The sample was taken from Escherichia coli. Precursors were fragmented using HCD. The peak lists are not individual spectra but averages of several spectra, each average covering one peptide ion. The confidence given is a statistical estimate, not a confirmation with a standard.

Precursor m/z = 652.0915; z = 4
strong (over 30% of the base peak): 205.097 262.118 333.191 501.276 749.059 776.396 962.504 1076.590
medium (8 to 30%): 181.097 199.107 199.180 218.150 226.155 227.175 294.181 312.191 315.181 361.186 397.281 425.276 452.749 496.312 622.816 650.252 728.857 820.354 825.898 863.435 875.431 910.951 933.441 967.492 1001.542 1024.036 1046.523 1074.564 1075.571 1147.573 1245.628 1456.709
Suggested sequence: GFGVPTLIAVH(cam)PENDPKGEGMAIAK - 99%
Chemical formula: C116H185N31O35S
Monoisotopic mass: 2604.3370 Da
Share of listed intensity explained: 78%
From protein: Ketol-acid reductoisomerase (NADP(+)) (ilvC, P05793)
Residues: 168-192
Species: Escherichia coli
Residues the ladder does not order: G1-F2, P12-D15, G18-I23, A24-K25
Ions assigned: int. PT-18 = 181.10 | int. PT = 199.11 | int. LI-28 = 199.18 | b2 = 205.10 | y2 = 218.15 | int. PK = 226.16 | int. LI = 227.18 | b3 = 262.12 | int. PTL-18 = 294.18 | int. PTL = 312.19 | a4 = 333.19 | b4 = 361.19 | int. LIAV = 397.28 | int. PTLI = 425.28 | y9^2+ = 452.75 | int. PTLIA = 496.31 | y10^2+ = 501.28 | y14^2+ = 728.86 | y21^3+ = 749.06 | y8 = 776.40 | y15^2+ = 825.90 | y16^2+ = 875.43 | y17^2+ = 910.95 | y18^2+ = 967.49 | y10 = 1001.54 | y19^2+ = 1024.04 | y20^2+ = 1074.56 | y14 = 1456.71